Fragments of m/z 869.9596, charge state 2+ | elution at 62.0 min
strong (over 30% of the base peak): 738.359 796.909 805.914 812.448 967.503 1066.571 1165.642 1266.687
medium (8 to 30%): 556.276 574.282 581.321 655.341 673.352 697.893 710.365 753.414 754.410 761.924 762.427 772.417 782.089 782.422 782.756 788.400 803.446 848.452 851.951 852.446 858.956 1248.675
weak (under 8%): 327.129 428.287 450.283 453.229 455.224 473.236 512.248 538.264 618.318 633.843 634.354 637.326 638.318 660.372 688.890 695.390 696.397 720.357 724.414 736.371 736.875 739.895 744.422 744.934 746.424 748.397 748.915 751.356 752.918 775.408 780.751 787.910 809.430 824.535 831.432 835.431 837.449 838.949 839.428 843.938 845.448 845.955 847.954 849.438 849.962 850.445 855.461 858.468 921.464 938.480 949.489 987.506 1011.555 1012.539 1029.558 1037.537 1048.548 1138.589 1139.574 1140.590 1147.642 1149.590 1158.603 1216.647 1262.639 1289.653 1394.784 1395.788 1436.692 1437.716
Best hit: DTQKTVVTGVEMFRK (firm, 99%)
Elemental formula: C75H127N21O24S
Precursor error: -2.1 ppm
Backbone bonds with an ion: 12 of 14
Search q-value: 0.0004
Ions assigned:
mz,ion
450.283,y3
581.321,y4
710.365,y5
809.430,y6
967.503,y8
1066.571,y9
1165.642,y10
1266.687,y11
633.843,y11++
1394.784,y12
697.893,y12++
761.924,y13++
812.448,y14++
473.236,b4
574.282,b5
673.352,b6
772.417,b7
1029.558,b10
1158.603,b11
796.909,b14++
848.452,y7-H2O
949.489,y8-H2O
1248.675,y11-H2O
688.890,y12-H2O++
752.918,y13-H2O++
753.414,y13-NH3++
803.446,y14-H2O++
327.129,b3-H2O
455.224,b4-H2O
556.276,b5-H2O
655.341,b6-H2O
754.410,b7-H2O
855.461,b8-H2O
1011.555,b10-H2O
1012.539,b10-NH3
1140.590,b11-H2O
787.910,b14-H2O++
788.400,b14-NH3++
744.422,a7
428.287,internal KTVV
762.427,y13++ iso1
1395.788,y12 iso1

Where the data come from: Sample details: organism: acid mine drainage microbial community; material: biofilm; time: time point 0; setting: laboratory bioreactor, 40 °C, aerobic. The proteins underwent trypsin digestion. Fragmentation was carried out by CID, with LTQ Orbitrap Velos as the instrument.